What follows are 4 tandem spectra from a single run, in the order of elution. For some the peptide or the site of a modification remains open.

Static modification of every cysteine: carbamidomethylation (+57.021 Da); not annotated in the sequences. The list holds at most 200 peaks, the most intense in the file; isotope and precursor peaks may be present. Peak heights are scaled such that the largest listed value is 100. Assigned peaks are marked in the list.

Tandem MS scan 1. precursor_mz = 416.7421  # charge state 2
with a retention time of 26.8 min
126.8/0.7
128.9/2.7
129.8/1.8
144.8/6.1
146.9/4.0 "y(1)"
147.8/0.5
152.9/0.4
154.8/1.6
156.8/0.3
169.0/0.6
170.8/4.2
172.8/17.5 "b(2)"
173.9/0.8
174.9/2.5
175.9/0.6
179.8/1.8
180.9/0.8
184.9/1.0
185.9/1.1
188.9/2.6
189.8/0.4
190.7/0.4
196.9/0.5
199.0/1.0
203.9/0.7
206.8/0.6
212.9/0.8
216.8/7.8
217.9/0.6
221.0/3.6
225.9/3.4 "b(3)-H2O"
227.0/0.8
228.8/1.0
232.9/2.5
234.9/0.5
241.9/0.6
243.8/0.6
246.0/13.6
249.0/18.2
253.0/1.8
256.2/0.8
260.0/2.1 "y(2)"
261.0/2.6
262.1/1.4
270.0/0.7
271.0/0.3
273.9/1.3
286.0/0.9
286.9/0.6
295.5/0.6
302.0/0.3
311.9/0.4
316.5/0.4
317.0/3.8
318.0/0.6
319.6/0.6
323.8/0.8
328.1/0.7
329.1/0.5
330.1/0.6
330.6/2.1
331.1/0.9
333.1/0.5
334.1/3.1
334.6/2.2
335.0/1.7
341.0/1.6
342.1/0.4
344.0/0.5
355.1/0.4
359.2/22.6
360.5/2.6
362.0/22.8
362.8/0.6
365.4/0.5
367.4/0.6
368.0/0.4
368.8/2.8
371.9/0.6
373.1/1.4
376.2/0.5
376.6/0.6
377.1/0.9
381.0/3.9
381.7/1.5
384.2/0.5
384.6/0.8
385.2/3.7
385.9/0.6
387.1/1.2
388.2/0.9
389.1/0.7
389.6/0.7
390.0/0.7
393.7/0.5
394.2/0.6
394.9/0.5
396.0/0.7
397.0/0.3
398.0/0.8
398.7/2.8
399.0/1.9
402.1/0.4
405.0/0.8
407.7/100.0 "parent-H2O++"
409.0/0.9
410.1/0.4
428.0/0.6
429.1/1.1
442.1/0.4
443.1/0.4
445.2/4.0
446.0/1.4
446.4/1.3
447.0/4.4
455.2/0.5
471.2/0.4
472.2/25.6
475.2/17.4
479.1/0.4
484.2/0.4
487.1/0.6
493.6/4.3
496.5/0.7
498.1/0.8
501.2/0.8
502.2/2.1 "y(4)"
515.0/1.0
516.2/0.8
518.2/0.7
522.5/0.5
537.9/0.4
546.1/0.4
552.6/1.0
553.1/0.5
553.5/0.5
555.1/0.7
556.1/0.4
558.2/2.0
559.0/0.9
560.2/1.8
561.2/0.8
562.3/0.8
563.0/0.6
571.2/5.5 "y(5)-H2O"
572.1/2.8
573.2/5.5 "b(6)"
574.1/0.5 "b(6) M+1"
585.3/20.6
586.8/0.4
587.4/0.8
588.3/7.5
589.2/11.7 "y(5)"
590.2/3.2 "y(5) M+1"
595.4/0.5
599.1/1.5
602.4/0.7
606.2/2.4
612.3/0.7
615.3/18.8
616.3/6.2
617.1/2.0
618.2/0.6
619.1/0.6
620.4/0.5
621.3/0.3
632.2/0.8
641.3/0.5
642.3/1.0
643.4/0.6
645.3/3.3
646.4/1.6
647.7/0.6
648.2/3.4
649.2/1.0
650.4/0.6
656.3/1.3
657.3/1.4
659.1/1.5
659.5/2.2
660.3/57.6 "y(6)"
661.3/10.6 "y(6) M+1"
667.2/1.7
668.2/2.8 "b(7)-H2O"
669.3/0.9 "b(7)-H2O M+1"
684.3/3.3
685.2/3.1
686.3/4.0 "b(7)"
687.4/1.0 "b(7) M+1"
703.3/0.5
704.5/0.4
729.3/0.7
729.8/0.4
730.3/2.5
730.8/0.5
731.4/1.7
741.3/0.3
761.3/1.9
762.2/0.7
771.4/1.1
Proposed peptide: ATASEILK (0.90)
Chemical formula: C36H65N9O13
Cleavages seen: 5 of 7

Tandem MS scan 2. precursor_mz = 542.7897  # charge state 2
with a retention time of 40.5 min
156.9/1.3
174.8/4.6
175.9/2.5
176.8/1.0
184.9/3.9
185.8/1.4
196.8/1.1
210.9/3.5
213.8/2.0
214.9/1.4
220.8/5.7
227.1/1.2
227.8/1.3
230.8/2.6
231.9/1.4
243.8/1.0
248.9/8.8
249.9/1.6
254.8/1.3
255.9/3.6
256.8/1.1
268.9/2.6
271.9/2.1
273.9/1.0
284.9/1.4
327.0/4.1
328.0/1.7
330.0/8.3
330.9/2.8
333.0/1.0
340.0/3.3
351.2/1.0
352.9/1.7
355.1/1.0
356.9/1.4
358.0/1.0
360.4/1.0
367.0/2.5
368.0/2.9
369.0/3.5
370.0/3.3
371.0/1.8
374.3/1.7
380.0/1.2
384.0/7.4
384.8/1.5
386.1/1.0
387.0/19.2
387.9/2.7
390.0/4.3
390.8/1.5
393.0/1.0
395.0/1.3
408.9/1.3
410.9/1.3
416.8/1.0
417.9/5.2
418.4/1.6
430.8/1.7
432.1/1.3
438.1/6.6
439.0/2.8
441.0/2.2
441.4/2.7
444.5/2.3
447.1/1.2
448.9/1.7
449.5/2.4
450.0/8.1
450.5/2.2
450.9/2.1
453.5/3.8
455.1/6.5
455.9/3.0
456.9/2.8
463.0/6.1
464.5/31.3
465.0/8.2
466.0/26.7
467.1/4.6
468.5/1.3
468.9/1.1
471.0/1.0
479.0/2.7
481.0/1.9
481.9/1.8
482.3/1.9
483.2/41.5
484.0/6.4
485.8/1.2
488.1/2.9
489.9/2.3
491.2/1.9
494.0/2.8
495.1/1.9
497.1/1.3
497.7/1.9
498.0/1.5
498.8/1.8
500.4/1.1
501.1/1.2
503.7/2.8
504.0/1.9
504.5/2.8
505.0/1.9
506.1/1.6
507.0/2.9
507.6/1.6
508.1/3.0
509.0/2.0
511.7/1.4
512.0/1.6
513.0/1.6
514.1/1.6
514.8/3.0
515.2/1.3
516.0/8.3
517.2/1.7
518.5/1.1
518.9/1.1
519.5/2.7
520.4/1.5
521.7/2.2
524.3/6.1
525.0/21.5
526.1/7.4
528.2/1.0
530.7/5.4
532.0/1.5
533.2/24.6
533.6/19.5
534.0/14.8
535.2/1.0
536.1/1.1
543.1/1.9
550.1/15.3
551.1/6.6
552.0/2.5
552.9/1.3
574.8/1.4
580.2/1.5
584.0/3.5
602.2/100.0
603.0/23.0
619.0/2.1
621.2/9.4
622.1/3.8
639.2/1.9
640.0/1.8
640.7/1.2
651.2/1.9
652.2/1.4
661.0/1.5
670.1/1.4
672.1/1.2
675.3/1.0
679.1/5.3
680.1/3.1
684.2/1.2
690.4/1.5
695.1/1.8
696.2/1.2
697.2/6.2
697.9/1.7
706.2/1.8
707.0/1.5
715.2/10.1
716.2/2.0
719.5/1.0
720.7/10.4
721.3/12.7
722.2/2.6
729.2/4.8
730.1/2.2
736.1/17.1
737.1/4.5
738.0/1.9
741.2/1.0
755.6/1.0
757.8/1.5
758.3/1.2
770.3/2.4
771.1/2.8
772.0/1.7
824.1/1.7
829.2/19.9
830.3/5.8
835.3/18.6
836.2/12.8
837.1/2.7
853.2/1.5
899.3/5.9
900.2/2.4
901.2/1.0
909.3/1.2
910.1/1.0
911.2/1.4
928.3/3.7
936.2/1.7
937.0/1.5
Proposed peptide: unassigned

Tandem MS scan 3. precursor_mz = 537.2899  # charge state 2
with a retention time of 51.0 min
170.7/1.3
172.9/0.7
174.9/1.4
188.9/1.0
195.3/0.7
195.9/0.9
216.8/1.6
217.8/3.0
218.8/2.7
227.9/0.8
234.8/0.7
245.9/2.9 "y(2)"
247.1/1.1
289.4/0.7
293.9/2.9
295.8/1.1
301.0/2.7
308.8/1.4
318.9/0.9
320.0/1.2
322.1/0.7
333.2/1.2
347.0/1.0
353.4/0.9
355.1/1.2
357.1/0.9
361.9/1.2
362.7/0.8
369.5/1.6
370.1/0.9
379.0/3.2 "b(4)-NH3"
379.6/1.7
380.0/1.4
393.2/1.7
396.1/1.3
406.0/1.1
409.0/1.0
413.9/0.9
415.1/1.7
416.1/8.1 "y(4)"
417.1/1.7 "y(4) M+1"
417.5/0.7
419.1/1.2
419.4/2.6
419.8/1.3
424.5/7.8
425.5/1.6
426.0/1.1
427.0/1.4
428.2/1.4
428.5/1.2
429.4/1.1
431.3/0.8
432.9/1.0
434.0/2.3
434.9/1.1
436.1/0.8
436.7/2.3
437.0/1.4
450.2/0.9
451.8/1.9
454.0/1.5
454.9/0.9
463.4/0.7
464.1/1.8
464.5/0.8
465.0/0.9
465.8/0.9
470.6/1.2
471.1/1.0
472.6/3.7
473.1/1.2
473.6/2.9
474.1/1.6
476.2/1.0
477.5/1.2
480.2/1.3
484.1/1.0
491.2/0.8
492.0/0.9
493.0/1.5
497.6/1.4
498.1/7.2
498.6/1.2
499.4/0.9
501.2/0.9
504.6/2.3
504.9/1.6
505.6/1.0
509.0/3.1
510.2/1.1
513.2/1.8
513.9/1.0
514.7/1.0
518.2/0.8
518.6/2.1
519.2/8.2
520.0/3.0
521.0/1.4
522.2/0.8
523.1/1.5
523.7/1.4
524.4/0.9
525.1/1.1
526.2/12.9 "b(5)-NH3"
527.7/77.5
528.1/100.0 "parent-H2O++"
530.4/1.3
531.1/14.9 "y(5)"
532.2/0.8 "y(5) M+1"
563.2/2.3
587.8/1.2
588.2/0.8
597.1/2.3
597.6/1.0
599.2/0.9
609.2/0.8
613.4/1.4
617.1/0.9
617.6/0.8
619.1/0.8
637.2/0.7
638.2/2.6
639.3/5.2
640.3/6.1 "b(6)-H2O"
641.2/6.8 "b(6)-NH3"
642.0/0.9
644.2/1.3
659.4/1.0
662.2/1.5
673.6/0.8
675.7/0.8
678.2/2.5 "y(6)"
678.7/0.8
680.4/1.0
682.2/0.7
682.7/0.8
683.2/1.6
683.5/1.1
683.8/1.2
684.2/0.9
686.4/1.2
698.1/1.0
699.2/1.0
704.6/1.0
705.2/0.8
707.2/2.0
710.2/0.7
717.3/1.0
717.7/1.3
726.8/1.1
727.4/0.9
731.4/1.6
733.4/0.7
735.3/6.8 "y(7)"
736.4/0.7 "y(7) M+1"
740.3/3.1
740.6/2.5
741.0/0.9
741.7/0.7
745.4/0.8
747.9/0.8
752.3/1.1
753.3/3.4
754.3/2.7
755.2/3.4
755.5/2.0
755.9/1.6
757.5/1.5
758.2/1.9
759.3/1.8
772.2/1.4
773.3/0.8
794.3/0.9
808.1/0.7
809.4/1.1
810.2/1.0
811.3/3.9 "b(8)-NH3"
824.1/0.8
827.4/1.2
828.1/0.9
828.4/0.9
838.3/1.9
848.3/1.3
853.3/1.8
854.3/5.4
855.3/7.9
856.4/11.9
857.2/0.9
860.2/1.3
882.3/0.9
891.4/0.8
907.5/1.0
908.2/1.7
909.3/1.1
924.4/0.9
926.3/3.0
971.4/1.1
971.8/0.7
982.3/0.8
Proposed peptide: QPIGFDGLAR (0.95)
Chemical formula: C48H76N14O14
Cleavages seen: 5 of 9

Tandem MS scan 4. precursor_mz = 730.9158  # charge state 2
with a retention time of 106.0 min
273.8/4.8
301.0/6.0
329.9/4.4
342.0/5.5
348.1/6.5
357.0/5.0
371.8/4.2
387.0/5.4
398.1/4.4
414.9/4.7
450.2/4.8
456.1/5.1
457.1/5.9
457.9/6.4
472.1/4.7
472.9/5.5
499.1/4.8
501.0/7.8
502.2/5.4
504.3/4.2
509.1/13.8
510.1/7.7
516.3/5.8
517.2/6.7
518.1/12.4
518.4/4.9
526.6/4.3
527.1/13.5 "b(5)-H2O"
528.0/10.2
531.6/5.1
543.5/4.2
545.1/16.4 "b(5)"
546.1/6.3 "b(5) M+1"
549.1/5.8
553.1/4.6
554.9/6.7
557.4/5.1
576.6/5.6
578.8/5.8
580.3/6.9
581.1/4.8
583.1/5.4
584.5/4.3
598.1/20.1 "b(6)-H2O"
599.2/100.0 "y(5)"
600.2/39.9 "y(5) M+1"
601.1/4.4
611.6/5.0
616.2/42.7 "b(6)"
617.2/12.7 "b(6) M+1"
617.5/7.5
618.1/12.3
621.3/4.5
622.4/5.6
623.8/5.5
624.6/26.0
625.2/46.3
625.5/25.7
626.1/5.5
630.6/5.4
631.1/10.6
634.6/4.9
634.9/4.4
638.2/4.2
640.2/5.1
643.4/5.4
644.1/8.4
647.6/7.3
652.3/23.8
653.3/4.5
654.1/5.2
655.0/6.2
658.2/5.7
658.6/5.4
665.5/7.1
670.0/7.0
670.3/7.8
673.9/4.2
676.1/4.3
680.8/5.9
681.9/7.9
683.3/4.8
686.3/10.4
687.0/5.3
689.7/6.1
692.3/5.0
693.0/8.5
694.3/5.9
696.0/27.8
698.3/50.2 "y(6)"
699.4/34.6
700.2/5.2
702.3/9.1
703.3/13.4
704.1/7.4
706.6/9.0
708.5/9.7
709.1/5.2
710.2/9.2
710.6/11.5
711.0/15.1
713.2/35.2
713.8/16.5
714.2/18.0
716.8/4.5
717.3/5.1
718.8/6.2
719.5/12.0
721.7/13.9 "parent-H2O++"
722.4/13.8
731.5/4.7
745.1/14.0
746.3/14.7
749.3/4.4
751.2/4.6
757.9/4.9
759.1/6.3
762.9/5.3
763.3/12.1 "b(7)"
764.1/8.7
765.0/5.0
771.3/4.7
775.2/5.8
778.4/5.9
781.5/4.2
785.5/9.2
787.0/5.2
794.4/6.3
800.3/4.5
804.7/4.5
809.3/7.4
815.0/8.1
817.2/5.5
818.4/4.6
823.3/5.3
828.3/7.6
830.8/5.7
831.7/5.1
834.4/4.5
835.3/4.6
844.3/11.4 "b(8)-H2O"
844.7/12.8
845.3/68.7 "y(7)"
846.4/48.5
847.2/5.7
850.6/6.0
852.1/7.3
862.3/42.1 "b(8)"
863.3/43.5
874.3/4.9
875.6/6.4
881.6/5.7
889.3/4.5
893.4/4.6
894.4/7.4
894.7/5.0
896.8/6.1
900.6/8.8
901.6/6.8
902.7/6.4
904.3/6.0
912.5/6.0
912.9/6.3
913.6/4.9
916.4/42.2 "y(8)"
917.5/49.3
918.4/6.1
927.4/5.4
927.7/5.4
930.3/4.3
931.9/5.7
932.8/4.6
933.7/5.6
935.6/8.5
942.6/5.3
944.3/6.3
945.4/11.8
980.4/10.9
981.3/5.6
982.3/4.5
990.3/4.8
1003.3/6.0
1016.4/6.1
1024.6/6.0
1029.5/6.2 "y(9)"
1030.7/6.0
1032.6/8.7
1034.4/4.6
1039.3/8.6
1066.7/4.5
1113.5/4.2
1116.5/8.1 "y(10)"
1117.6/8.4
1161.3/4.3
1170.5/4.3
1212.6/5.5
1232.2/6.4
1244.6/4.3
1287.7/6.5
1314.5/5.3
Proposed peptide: SAWSLAFVPTLIR (0.98)
Chemical formula: C70H109N17O17
Cleavages seen: 6 of 12
From protein: ABC transporter permease (A4U53_15445, A0A179BXQ7)

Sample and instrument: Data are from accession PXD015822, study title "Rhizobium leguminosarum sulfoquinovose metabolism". The biological material was derived from Rhizobium cf. leguminosarum. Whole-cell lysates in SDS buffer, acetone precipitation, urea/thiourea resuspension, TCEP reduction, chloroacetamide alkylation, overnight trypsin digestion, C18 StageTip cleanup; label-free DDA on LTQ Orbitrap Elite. The peptides result from digestion with trypsin. Mass spectrometer LTQ Orbitrap Elite, fragmentation CID. Expect fragment mass errors of up to 0.5 m/z.